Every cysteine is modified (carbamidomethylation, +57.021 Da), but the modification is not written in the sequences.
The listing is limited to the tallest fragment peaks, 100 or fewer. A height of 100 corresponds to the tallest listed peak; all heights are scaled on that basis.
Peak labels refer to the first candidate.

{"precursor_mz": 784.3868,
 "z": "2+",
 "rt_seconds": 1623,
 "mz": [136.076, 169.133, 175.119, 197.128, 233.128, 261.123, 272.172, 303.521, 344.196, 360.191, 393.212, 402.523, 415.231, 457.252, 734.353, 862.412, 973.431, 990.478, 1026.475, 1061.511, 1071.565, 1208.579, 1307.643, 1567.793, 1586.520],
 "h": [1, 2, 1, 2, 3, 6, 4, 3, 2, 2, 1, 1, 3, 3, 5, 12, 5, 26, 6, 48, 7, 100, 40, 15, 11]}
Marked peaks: 175.12 is y_1, 272.17 is y_2, 457.25 is y_4, 734.35 is y_6, 862.41 is y_7, 990.48 is y_8, 1061.51 is y_9, 1208.58 is y_10, 1307.64 is y_11, 261.12 is b_2, 360.19 is b_3, 233.13 is a_2, 169.13 is internal PV-CO, 197.13 is internal PV, 344.20 is internal PVF, 415.23 is internal PVFA, 136.08 is imm(Y)
Sequence: YPVFAQQNYANPR
Posterior probability: 0.99
PTMs: none | Molecular formula: C72H102N20O20 | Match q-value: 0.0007 | Protein match: Cytochrome f (petA, P23577) | Taxon: Chlamydomonas reinhardtii | Observed mass: 1566.759 Da | Order taken from the database: Y1-P2, N8-Y9, A10-N11

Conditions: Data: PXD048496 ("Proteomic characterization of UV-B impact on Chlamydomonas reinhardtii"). In terms of species, the sample is from Chlamydomonas reinhardtii. The sample: material: cells, membrane-enriched pellet; treatment: control (UV-B blocked); time: 16 h; medium: High Salt Medium. The sample was digested using trypsin. Instrument used: Q Exactive HF.